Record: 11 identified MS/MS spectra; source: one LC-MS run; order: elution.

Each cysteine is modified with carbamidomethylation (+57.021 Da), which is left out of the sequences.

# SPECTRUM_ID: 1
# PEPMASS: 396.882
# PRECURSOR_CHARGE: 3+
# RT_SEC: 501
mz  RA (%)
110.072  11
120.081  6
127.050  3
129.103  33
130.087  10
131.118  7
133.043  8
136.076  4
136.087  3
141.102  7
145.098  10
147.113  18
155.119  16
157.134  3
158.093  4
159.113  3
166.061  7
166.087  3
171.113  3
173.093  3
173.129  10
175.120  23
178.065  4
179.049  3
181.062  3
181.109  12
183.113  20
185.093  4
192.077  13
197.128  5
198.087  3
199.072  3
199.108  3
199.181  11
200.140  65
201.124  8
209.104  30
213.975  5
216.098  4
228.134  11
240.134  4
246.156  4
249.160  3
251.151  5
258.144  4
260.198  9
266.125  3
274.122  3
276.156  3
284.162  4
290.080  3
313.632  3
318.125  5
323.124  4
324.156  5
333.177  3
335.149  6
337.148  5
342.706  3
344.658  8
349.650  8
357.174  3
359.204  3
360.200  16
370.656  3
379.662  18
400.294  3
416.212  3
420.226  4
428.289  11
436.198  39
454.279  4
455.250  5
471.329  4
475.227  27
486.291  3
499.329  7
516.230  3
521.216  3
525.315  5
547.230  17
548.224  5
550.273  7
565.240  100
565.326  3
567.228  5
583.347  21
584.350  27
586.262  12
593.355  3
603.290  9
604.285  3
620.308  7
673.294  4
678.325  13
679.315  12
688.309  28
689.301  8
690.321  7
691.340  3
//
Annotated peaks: 175.120 (y1+ +R) | 246.156 (y2+ +A) | 360.200 (y3+ +N) | 475.227 (y4+ +D) | 603.290 (y5+ +Q) | 690.321 (y6+ +S) | 428.289 (b4+) | 499.329 (b5+ +A) | 158.093 (y1-NH3+) | 586.262 (y5-NH3+) | 673.294 (y6-NH3+) | 337.148 (y6-NH3++) | 400.294 (a4+) | 471.329 (a5+)
Potential peptides: {"KISVASQDNAR": 0.90}
Taxon: Danio rerio

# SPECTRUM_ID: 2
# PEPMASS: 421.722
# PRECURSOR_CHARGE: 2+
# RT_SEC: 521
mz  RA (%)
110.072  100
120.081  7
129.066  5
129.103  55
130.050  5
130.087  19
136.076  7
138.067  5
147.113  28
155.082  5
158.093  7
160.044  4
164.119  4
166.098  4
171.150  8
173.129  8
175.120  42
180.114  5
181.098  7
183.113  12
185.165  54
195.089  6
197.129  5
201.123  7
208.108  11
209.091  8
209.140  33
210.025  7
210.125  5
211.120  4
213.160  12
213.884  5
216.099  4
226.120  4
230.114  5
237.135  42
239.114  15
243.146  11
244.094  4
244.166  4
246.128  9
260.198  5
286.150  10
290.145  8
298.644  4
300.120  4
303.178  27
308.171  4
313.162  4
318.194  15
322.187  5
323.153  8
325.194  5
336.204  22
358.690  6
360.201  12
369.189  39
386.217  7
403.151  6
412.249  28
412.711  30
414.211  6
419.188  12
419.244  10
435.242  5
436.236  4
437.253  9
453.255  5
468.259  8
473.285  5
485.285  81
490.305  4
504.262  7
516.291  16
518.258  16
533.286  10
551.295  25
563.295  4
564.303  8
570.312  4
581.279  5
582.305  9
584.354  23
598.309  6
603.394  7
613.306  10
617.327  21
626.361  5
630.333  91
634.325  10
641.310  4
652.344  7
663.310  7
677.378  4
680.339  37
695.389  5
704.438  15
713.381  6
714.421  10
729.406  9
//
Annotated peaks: 175.120 (y1+ +R) | 290.145 (y2+ +D) | 419.188 (y3+ +E) | 518.258 (y4+ +V) | 617.327 (y5+ +V) | 226.120 (b2+ +QP) | 158.093 (y1-NH3+) | 208.108 (b2-H2O+) | 209.091 (b2-NH3+)
Potential peptides: {"QPVVEDR": 0.90}

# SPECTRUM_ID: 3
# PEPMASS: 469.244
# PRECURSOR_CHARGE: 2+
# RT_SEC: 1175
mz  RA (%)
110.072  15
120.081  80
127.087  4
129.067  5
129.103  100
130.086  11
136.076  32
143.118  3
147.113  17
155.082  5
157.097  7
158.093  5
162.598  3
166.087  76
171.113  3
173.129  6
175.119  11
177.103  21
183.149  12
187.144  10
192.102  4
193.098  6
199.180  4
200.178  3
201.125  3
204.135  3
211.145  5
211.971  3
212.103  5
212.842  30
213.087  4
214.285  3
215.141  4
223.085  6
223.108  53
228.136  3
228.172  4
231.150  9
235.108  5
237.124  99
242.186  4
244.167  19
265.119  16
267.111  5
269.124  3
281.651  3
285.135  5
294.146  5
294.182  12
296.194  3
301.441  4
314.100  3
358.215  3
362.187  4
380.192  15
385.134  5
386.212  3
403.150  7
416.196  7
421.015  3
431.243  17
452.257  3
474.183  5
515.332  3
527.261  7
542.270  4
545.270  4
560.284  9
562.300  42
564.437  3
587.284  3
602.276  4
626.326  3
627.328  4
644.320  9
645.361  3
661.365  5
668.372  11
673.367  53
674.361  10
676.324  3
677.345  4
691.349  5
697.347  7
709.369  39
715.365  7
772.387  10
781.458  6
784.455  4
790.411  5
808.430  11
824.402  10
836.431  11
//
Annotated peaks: 147.113 (y1+ +K) | 294.182 (y2+ +F) | 431.243 (y3+ +H) | 560.284 (y4+ +E) | 673.367 (y5+ +L) | 836.431 (y6+ +Y) | 265.119 (b2+ +TY) | 129.103 (y1-H2O+) | 130.086 (y1-NH3+) | 542.270 (y4-H2O+) | 237.124 (a2+) | 380.192 (LEH internal) | 527.261 (LEHF internal) | 110.072 (imm(H)) | 120.081 (imm(F)) | 136.076 (imm(Y))
Potential peptides: {"TYLEHFK": 0.99}
Taxon: Danio rerio

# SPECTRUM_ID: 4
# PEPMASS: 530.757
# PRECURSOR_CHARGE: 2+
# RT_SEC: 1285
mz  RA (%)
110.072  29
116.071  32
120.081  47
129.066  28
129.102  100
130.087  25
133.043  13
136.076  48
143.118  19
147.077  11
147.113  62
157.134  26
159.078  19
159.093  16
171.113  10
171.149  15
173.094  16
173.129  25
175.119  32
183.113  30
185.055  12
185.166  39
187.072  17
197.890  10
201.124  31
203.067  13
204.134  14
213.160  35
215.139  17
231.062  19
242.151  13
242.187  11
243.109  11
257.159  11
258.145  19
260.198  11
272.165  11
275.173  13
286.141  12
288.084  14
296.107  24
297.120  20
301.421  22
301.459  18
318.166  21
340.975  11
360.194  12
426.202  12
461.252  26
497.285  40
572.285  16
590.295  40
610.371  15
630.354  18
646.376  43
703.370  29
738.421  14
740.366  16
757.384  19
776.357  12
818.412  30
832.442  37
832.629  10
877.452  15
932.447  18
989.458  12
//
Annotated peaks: 147.113 (y1+ +K) | 275.173 (y2+ +Q) | 461.252 (y3+ +W) | 590.295 (y4+ +E) | 703.370 (y5+ +L) | 818.412 (y6+ +D) | 932.447 (y7+ +N) | 989.458 (y8+ +G) | 129.066 (b2+ +AG) | 243.109 (b3+ +N) | 129.102 (y1-H2O+) | 130.087 (y1-NH3+) | 257.159 (y2-H2O+) | 258.145 (y2-NH3+) | 572.285 (y4-H2O+) | 159.093 (imm(W))
Potential peptides: {"AGNDLEWQK": 0.99}

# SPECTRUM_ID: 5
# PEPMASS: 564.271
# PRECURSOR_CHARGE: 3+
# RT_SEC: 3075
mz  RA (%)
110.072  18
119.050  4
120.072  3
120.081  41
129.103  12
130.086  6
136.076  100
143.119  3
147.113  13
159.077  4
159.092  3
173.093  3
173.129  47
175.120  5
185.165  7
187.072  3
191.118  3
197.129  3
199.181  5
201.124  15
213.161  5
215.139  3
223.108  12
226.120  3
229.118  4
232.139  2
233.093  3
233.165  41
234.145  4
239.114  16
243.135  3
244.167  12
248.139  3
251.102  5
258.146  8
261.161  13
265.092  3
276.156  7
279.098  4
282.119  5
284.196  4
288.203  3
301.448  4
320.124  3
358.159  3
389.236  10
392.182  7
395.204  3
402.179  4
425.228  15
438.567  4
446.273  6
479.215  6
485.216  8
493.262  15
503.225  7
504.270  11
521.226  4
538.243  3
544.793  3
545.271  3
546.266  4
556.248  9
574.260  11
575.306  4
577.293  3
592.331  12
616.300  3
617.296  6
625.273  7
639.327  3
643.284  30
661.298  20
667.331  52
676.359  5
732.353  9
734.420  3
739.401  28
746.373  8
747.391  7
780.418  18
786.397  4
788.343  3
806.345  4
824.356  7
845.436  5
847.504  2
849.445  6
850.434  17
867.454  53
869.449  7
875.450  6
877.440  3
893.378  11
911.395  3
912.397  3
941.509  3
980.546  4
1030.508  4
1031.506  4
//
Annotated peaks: 147.113 (y1+ +K) | 276.156 (y2+ +E) | 389.236 (y3+ +L) | 504.270 (y4+ +D) | 667.331 (y5+ +Y) | 780.418 (y6+ +I) | 867.454 (y7+ +S) | 1030.508 (y8+ +Y) | 239.114 (b2+ +HT) | 402.179 (b3+ +Y) | 503.225 (b4+ +T) | 574.260 (b5+ +A) | 661.298 (b6+ +S) | 824.356 (b7+ +Y) | 911.395 (b8+ +S) | 129.103 (y1-H2O+) | 130.086 (y1-NH3+) | 258.146 (y2-H2O+) | 849.445 (y7-H2O+) | 850.434 (y7-NH3+) | 425.228 (y7-H2O++) | 485.216 (b4-H2O+) | 556.248 (b5-H2O+) | 643.284 (b6-H2O+) | 806.345 (b7-H2O+) | 893.378 (b8-H2O+) | 546.266 (a5+) | 159.077 (AS internal) | 173.093 (TA internal) | 173.129 (SI-CO internal) | 201.124 (SI internal) | 215.139 (LE-CO internal) | 223.108 (SY-CO internal) | 229.118 (DL internal) | 233.093 (SY-H2O internal) | 243.135 (LE internal) | 251.102 (SY internal) | 279.098 (YD internal) | 358.159 (DLE internal) | 392.182 (IYD internal) | 479.215 (SIYD internal) | 521.226 (YDLE internal) | 110.072 (imm(H)) | 136.076 (imm(Y)) | 912.397 (b8+ 13C) | 1031.506 (y8+ 13C)
Potential peptides: {"HTYTASYSIYDLEK": 0.99}
Taxon: Danio rerio
Further peaks fit a co-eluting peptide: FLQFVTGTSK (2+, m/z 564.31): 234.145 (y2+) | 261.161 (b2+) | 493.262 (y5+) | 592.331 (y6+) | 739.401 (y7+) | 980.546 (y9+)

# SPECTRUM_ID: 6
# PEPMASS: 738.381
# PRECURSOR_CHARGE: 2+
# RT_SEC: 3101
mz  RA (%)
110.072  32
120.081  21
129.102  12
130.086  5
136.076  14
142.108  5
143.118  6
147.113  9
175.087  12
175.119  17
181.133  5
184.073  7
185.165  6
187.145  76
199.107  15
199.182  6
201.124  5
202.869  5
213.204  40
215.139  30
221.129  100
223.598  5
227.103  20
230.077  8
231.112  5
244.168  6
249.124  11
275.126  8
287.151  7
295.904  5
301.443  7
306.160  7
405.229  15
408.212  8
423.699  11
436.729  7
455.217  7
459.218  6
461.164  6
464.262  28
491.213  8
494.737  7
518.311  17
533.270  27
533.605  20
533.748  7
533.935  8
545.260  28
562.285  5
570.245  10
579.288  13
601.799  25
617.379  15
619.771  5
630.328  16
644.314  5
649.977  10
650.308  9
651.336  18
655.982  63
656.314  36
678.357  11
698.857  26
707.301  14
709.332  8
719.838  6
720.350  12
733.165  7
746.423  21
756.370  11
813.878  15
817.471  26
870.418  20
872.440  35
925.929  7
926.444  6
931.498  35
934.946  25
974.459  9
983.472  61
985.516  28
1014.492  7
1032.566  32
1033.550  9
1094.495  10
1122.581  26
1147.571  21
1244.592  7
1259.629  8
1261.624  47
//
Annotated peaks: 175.119 (y1+ +R) | 306.160 (y2+ +M) | 405.229 (y3+ +V) | 518.311 (y4+ +L) | 617.379 (y5+ +V) | 746.423 (y6+ +E) | 817.471 (y7+ +A) | 931.498 (y8+ +N) | 1032.566 (y9+ +T) | 1147.571 (y10+ +D) | 1261.624 (y11+ +N) | 215.139 (b2+ +TL) | 545.260 (b5+ +NDT) | 1244.592 (y11-NH3+) | 187.145 (a2+)
Potential peptides: {"TLNDTNAEVLVMR": 0.99}
Taxon: Danio rerio
Further peaks fit a co-eluting peptide: TFPELDDHHHLGHVDAAFR (3+, m/z 738.69): 249.124 (b2+) | 464.262 (y4+) | 579.288 (y5+) | 678.357 (y6+) | 872.440 (y8+) | 1122.581 (y10+)

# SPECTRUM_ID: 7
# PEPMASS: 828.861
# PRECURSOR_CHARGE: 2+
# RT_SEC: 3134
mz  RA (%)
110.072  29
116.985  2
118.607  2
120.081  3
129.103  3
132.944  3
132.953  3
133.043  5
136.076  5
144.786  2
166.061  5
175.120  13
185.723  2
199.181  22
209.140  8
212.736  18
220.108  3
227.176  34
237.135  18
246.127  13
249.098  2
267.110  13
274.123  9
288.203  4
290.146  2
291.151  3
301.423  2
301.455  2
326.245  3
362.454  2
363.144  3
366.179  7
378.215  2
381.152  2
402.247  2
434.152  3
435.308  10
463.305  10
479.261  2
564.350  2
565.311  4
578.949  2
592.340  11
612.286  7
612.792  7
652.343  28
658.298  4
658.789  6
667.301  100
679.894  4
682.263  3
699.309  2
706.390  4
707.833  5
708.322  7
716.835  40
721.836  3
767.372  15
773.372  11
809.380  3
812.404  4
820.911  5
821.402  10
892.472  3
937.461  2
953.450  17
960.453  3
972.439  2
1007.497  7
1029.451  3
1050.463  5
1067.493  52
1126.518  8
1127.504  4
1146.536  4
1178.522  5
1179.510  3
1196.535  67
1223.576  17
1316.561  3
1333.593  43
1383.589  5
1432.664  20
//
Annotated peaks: 175.120 (y1+ +R) | 290.146 (y2+ +D) | 809.380 (y6+) | 972.439 (y7+ +Y) | 1029.451 (y8+ +G) | 1126.518 (y9+ +P) | 1223.576 (y10+ +P) | 612.286 (y10++) | 1383.589 (y11+ +C) | 274.123 (b2+ +CI) | 434.152 (b3+ +C) | 133.043 (a1+) | 246.127 (a2+) | 136.076 (imm(Y)) | 612.792 (y10++ 13C)
Potential peptides: {"CICPPGYYLQDDR": 0.90}
Taxon: Danio rerio

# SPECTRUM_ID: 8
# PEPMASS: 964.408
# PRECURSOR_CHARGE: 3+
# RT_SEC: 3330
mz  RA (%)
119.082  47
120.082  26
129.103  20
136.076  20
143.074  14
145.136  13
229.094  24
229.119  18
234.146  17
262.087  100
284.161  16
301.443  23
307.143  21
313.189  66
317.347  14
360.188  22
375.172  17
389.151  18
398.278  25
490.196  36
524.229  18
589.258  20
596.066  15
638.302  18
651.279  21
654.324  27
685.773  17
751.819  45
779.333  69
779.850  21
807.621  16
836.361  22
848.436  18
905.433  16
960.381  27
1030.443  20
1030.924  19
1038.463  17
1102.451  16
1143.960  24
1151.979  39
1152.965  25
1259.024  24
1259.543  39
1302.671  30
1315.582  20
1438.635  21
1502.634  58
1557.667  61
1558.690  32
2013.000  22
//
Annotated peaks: 651.279 (y5+) | 960.381 (y8+ +HGD) | 1557.667 (y13+) | 779.333 (y13++) | 836.361 (y14++ +N) | 1030.443 (y17++ +CDL) | 1151.979 (y19++ +NE) | 1259.024 (y21++ +DV) | 1315.582 (y22++ +I) | 262.087 (b2+ +TC) | 375.172 (b3+ +I) | 490.196 (b4+ +D) | 589.258 (b5+ +V) | 129.103 (y1-H2O+) | 389.151 (CID internal)
Potential peptides: {"TCIDVNECDLNPNICLHGDCENTK": 0.90}

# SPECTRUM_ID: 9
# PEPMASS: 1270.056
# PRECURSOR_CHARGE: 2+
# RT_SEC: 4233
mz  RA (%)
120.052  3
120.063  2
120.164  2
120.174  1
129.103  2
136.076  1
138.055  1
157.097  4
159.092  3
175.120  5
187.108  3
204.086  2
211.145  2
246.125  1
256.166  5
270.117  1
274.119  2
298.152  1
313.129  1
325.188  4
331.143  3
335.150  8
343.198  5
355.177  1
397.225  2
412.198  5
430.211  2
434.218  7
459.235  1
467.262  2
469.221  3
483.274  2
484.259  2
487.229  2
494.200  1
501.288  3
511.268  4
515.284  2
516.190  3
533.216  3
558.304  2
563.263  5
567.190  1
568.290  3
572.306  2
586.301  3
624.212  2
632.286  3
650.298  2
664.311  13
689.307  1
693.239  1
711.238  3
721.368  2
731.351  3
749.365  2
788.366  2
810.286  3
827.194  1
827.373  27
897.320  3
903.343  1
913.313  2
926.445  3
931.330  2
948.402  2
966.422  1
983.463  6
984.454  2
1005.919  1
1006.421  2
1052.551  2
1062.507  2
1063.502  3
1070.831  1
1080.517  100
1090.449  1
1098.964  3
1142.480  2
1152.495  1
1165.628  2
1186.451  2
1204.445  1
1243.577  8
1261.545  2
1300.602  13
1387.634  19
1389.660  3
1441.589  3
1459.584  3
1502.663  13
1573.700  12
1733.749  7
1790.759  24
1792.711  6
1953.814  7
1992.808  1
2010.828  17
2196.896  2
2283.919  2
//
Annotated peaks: 175.120 (y1+ +R) | 335.150 (y2+ +C) | 434.218 (y3+ +V) | 563.263 (y4+ +E) | 664.311 (y5+ +T) | 827.373 (y6+ +Y) | 926.445 (y7+ +V) | 983.463 (y8+ +G) | 1080.517 (y9+ +P) | 1243.577 (y10+ +Y) | 1300.602 (y11+ +G) | 1387.634 (y12+ +S) | 1502.663 (y13+ +D) | 1573.700 (y14+ +A) | 1733.749 (y15+ +C) | 1790.759 (y16+ +G) | 1953.814 (y17+ +Y) | 2010.828 (y18+ +G) | 1005.919 (y18++) | 2196.896 (y19+ +W) | 1098.964 (y19++) | 1142.480 (y20++ +S) | 157.097 (b2+ +GV) | 256.166 (b3+ +V) | 343.198 (b4+ +S) | 586.301 (b6+ +WG) | 749.365 (b7+ +Y) | 966.422 (b9+ +GC) | 1459.584 (b14+) | 1062.507 (y9-H2O+) | 1063.502 (y9-NH3+) | 1992.808 (y18-H2O+) | 1090.449 (y19-NH3++) | 325.188 (b4-H2O+) | 511.268 (b5-H2O+) | 568.290 (b6-H2O+) | 731.351 (b7-H2O+) | 788.366 (b8-H2O+) | 948.402 (b9-H2O+) | 1441.589 (b14-H2O+) | 129.103 (a2+) | 558.304 (a6+) | 721.368 (a7+) | 1261.545 (precursor-NH3++) | 187.108 (VS internal) | 246.125 (SW-CO internal) | 274.119 (SW internal) | 313.129 (SWG-H2O internal) | 331.143 (SWG internal) | 430.211 (VSWG internal) | 136.076 (imm(Y)) | 159.092 (imm(W)) | 1006.421 (y18++ 13C)
Potential peptides: {"GVVSWGYGCADSGYPGVYTEVCR": 0.99}

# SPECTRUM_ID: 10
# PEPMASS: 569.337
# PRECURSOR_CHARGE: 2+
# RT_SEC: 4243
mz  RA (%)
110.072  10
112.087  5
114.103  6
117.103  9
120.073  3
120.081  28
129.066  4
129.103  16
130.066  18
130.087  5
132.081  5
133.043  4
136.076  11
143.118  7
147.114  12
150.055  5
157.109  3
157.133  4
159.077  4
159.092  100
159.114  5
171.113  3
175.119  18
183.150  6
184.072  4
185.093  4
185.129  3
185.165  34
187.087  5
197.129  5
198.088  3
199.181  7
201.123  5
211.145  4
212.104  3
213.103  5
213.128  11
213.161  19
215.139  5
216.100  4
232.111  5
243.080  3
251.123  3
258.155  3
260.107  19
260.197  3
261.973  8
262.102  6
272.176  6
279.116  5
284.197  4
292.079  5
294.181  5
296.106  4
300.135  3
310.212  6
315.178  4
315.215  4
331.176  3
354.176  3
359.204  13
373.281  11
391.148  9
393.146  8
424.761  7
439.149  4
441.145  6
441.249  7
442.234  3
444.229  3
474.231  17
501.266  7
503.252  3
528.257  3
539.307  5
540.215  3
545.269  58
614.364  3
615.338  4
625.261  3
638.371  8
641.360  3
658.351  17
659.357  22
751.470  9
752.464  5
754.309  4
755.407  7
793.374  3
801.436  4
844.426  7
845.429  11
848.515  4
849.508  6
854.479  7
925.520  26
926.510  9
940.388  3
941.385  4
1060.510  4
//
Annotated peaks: 147.114 (y1+ +K) | 294.181 (y2+ +F) | 441.249 (y3+ +F) | 641.360 (y5+ +SI) | 755.407 (y6+ +N) | 854.479 (y7+ +V) | 925.520 (y8+ +A) | 213.161 (b2+ +LV) | 284.197 (b3+ +A) | 129.103 (y1-H2O+) | 130.087 (y1-NH3+) | 185.165 (a2+) | 120.081 (imm(F))
Potential peptides: {"LVAVNSIFFK": 0.99}
Taxon: Danio rerio

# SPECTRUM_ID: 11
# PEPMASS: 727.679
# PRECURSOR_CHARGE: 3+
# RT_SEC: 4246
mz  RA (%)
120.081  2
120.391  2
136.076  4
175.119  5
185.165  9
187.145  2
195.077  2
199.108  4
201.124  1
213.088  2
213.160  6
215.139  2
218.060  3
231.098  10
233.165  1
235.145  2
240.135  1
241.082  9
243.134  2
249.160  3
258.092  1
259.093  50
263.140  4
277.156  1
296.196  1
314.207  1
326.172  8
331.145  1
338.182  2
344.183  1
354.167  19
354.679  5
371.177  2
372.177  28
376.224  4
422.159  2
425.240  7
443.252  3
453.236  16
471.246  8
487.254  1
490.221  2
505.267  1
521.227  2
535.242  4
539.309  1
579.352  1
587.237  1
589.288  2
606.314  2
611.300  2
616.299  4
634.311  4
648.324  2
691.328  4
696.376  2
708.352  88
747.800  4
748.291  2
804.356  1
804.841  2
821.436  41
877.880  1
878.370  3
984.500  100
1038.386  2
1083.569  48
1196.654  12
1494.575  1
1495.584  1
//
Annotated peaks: 175.119 (y1+ +R) | 587.237 (y4+ +CHD) | 878.370 (y6+ +QY) | 1038.386 (y7+ +C) | 1494.575 (y12+) | 747.800 (y12++) | 877.880 (y14++ +FI) | 213.160 (b2+ +LV) | 314.207 (b3+ +T) | 296.196 (b3-H2O+) | 185.165 (a2+) | 120.081 (imm(F)) | 136.076 (imm(Y)) | 1495.584 (y12+ 13C)
Potential peptides: {"LVTLFIGGNDLCQYCHDR": 0.90}
Taxon: Danio rerio
Further peaks fit a co-eluting peptide: EEIVYLPCIYR (2+, m/z 727.87): 259.093 (b2+) | 338.182 (y2+) | 372.177 (b3+) | 471.246 (b4+) | 611.300 (y4+) | 634.311 (b5+) | 708.352 (y5+) | 821.436 (y6+) | 984.500 (y7+) | 1083.569 (y8+) | 1196.654 (y9+)

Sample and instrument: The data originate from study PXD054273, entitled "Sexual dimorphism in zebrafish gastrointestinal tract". The origin of the sample is Danio rerio. Experimental condition: material: gastrointestinal tract. The digesting enzyme was trypsin. Peptides were fragmented with HCD and the spectra were recorded on Q Exactive HF.